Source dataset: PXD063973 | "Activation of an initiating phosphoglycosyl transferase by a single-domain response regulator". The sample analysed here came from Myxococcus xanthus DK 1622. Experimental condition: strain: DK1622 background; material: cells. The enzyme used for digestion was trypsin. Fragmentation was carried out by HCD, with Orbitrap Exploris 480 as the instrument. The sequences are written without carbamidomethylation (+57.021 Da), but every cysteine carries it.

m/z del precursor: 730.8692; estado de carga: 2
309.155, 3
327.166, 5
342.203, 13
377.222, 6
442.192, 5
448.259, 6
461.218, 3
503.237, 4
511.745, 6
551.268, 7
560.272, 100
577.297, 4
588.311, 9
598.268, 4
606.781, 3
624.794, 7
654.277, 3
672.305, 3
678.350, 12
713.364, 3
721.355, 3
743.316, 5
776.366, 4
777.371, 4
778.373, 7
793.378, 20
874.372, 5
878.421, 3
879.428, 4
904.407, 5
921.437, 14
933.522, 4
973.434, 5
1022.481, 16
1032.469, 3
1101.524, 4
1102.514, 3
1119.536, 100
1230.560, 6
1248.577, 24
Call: VLEPTQDTEAMVK, firm, 99%
Modified residues: none
Formula: C62H105N15O23S
Calculated mass: 1459.7228 Da
Precursor mass error: +0.7 ppm
Share of listed intensity explained: 84%
From protein: Pyruvate kinase (pyk, Q1CYU9)
Position in protein: 423-435
Taxon: Myxococcus xanthus
Measured neutral mass: 1459.724 Da
Identified fragments: 309.155 -> internal PTQ-H2O | 327.166 -> internal PTQ | 342.203 -> b(3) | 377.222 -> y(3) | 442.192 -> internal PTQD | 448.259 -> y(4) | 461.218 -> y(8)++ | 503.237 -> y(9)-NH3++ | 511.745 -> y(9)++ | 551.268 -> y(10)-H2O++ | 560.272 -> y(10)++ | 577.297 -> y(5) | 624.794 -> y(11)++ | 678.350 -> y(6) | 793.378 -> y(7) | 904.407 -> y(8)-NH3 | 921.437 -> y(8) | 1022.481 -> y(9) | 1101.524 -> y(10)-H2O | 1102.514 -> y(10)-NH3 | 1119.536 -> y(10) | 1230.560 -> y(11)-H2O | 1248.577 -> y(11)